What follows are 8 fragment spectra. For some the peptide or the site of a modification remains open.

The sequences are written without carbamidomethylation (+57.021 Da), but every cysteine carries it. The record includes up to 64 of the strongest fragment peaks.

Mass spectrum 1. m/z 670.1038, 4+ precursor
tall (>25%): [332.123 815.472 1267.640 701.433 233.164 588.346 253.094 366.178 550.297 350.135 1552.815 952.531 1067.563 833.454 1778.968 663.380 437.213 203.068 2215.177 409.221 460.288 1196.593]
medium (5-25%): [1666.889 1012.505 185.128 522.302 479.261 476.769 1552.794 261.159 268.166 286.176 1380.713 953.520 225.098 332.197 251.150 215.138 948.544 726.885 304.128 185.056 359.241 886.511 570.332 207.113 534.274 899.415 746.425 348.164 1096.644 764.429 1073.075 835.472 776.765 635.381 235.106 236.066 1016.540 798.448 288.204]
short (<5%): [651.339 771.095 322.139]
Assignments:
mz,ion
332.123,b3-H2O
815.472,y7
1267.640,y11
701.433,y6
233.164,internal FI-CO
588.346,y5
253.094,internal DH
366.178,internal IDH
350.135,b3
1552.815,y14
952.531,y8
1067.563,y9
833.454,y15++
1778.968,y16
437.213,internal AIDH
203.068,b2
2215.177,y20
460.288,y4
1196.593,y10
1012.505,b9
185.128,internal IA
479.261,internal IDHL
476.769,y8++
261.159,internal FI
268.166,internal ITA-H2O
286.176,internal ITA
1380.713,y12
225.098,internal DH-CO
332.197,internal FIA
251.150,internal HL
215.138,internal IT
185.056,b2-H2O
359.241,y3
570.332,y5-H2O
207.113,internal SF-CO
534.274,y9++
899.415,b8
776.765,y21+++
235.106,internal SF
798.448,y7-NH3
288.204,y2
322.139,a3
Top hit: DSFIAIDHLITALAEDHNIQTALR
Probability correct: 99%
Bond coverage: 17 of 23
Organism: Verticillium dahliae
Stretches of unproven order: D1-S2, A5-H8, T11-A12, L23-R24

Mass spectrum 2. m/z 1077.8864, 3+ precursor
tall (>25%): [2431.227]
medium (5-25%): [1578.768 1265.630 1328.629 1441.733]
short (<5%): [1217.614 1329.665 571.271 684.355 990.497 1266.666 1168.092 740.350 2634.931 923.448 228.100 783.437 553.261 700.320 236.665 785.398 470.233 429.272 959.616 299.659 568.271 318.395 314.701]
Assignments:
mz,ion
2431.227,y24
1578.768,y14
1265.630,y25++
1328.629,y12
1441.733,y13
571.271,b6-H2O
684.355,b7-H2O
923.448,y9
Top hit: TLESGTIVPGGGAVETALHIYLEEFAGTVGSR
Probability correct: 60%

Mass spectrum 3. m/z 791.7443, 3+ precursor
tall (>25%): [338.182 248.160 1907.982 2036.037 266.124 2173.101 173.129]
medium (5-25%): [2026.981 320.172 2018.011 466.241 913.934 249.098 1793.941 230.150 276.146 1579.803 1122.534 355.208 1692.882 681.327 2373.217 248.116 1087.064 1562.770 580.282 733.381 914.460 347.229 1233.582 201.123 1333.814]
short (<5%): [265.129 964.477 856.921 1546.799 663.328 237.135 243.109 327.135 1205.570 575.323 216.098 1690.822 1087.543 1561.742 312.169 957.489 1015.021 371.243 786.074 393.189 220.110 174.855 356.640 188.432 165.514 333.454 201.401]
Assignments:
mz,ion
338.182,b3
248.160,y2
1907.982,y18
2036.037,y19
266.124,internal HQ
2173.101,y20
173.129,a2
2026.981,b19
320.172,b3-H2O
2018.011,y19-H2O
466.241,b4
1793.941,y17
230.150,y2-H2O
1579.803,y15
1122.534,y11
1692.882,y16
681.327,b6
2373.217,precursor
1087.064,y20++
1562.770,y15-NH3
580.282,b5
733.381,y8
347.229,y3
201.123,b2
964.477,b9-H2O
663.328,b6-H2O
237.135,internal VH
243.109,internal QN
216.098,internal NT
371.243,internal TIR
786.074,precursor-NH3+++
Top hit: TVHQNTISTIRPYEASGGNVTK
Probability correct: 99%
Bond coverage: 10 of 21
Organism: Verticillium dahliae
Stretches of unproven order: T1-V2, S8-R11, P12-E14, A15-N19, T21-K22

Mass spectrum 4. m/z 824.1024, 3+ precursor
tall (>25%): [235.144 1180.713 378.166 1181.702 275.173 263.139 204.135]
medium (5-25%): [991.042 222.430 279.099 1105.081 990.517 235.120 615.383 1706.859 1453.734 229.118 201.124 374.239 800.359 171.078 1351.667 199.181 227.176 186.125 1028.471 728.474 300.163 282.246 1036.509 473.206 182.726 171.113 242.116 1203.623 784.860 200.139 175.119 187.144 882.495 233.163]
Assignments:
mz,ion
235.144,a2
1180.713,y13
378.166,b3
275.173,y3
263.139,b2
204.135,y2
279.099,internal YD
990.517,y20++
235.120,internal HP
615.383,y6
229.118,internal DL
201.124,internal DL-CO
374.239,y4
199.181,internal LL-CO
227.176,internal LL
186.125,y2-H2O
728.474,y7
171.113,internal AV
882.495,y18++
Top hit: VYDLTDFLDAHPGGAAVLLQVAGK
Probability correct: 90%
Bond coverage: 10 of 23
Stretches of unproven order: V1-Y2, T5-D6, F7-H11, P12-V17, L19-Q20, G23-K24

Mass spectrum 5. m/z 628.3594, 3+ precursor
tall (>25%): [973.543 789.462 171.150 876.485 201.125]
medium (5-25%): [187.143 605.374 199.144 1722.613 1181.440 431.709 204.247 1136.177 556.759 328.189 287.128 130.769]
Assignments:
mz,ion
973.543,y9
789.462,y7
171.150,a2
876.485,y8
605.374,y5
199.144,b2
328.189,b3
Top hit: VVELTLSPAPSPSFLGLR
Probability correct: 90%
Bond coverage: 6 of 17
Stretches of unproven order: L4-A9, P12-S13, F14-R18

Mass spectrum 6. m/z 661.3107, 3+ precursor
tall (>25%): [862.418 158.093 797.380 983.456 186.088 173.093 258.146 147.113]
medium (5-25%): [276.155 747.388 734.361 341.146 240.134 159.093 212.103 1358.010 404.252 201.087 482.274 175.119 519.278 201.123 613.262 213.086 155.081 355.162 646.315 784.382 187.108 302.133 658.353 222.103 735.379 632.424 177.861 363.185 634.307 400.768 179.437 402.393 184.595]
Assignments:
mz,ion
862.418,y7
797.380,b7
983.456,b8
173.093,a2
258.146,y2-H2O
147.113,y1
276.155,y2
747.388,y6
159.093,immonium W
404.252,y3
201.087,b2
482.274,internal VRPE
519.278,y4
784.382,y12++
634.307,y5
Top hit: AEDVRPEWHDLDDKEK
Probability correct: 99%
Bond coverage: 11 of 15
Organism: Verticillium dahliae
Stretches of unproven order: A1-E2, D3-V4, R5-E7

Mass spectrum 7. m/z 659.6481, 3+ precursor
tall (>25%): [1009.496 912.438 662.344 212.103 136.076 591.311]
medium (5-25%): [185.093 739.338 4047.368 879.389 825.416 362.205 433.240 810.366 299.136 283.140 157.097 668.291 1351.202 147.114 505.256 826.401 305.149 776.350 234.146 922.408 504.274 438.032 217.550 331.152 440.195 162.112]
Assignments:
mz,ion
1009.496,y11
912.438,y10
662.344,y8
212.103,b2
136.076,immonium Y
591.311,y7
185.093,internal PS
739.338,b8
879.389,b10-H2O
825.416,y9
362.205,y4
433.240,y5
810.366,b9
299.136,internal PNS
283.140,b3
157.097,internal PS-CO
668.291,b7
147.114,y1
505.256,y11++
234.146,y2
504.274,y6
Top hit: NPAPNSSAASAPSYASAAGASK
Probability correct: 99%
Bond coverage: 15 of 21
Stretches of unproven order: N1-P2, P4-S7, S10-A11, G19-A20

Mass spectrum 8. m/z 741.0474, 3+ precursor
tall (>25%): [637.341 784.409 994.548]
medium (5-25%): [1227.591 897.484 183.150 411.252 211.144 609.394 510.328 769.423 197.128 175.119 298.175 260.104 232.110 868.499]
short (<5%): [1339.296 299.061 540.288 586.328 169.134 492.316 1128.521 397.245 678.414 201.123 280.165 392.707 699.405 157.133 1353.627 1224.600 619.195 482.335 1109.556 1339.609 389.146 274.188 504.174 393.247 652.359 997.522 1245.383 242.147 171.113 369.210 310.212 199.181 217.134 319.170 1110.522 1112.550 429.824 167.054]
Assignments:
mz,ion
637.341,y5
784.409,y6
994.548,y8
1227.591,b11
897.484,y7
183.150,internal PI-CO
411.252,y3
211.144,internal PI
609.394,b6
510.328,b5
769.423,b7
197.128,b2
175.119,y1
298.175,internal PIS
260.104,internal VC
232.110,internal VC-CO
868.499,b8
540.288,y4
169.134,a2
492.316,b5-H2O
397.245,b4
201.123,internal IS
280.165,internal PIS-H2O
392.707,y6++
1353.627,y11
1224.600,y10
482.335,a5
1109.556,y9
389.146,internal CVE
274.188,y2
504.174,internal CVED
997.522,b9
310.212,b3
319.170,y5++
1112.550,b10
Top hit: VPISLVCVEDDPLFPEHVR
Probability correct: 98%
Bond coverage: 17 of 18
Organism: Verticillium dahliae
Stretches of unproven order: V1-P2

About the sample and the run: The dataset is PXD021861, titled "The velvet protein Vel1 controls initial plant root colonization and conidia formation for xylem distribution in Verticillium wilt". The sample was taken from Verticillium dahliae JR2. Proteins were subjected to digestion with trypsin. Recorded on Q Exactive HF. Where isotope peaks gave a fragment's charge, it was converted to its singly charged m/z.